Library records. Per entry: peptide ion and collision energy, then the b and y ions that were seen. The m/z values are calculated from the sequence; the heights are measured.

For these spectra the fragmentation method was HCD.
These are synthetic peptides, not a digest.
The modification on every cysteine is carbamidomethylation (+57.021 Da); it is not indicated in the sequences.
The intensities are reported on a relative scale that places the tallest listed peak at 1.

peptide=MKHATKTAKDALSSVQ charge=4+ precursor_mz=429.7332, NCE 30
147.076 [1.000] y1
246.145 [0.030] y2
260.143 [0.214] b2
349.194 [0.049] b6^2
395.213 [0.028] b11^3
397.202 [0.079] b3
399.718 [0.018] b7^2
432.908 [0.037] b12^3
435.237 [0.021] b8^2
461.919 [0.028] b13^3
468.239 [0.089] b4
490.929 [0.068] b14^3
499.284 [0.020] b9^2
556.798 [0.017] b10^2
569.286 [0.064] b5
574.320 [0.026] y11^2
592.316 [0.123] b11^2
648.858 [0.182] b12^2
692.374 [0.134] b13^2
697.381 [0.036] b6
735.890 [0.327] b14^2
869.466 [0.020] b8
1183.625 [0.013] b11

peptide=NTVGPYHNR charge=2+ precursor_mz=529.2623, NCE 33
175.119 [0.126] y1
216.098 [0.271] b2
289.162 [0.047] y2
315.166 [0.028] b3
343.672 [0.141] y5^2
372.183 [0.307] y6^2
372.188 [0.307] b4
421.717 [0.113] y7^2
426.221 [0.089] y3
472.241 [0.047] y8^2
589.284 [0.055] y4
686.337 [0.283] y5
743.358 [1.000] y6
842.427 [0.376] y7

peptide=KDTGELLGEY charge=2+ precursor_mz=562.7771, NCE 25
182.081 [1.000] y1
244.129 [0.025] b2
311.124 [0.058] y2
322.666 [0.005] b6^2
345.177 [0.025] b3
368.145 [0.168] y3
379.208 [0.036] b7^2
402.198 [0.011] b4
407.719 [0.050] b8^2
472.240 [0.052] b9^2
481.229 [0.072] y4
531.241 [0.095] b5
594.313 [0.041] y5
644.325 [0.191] b6
723.356 [0.002] y6
757.409 [0.436] b7
780.377 [0.005] y7
814.430 [0.193] b8
881.425 [0.005] y8
943.473 [0.512] b9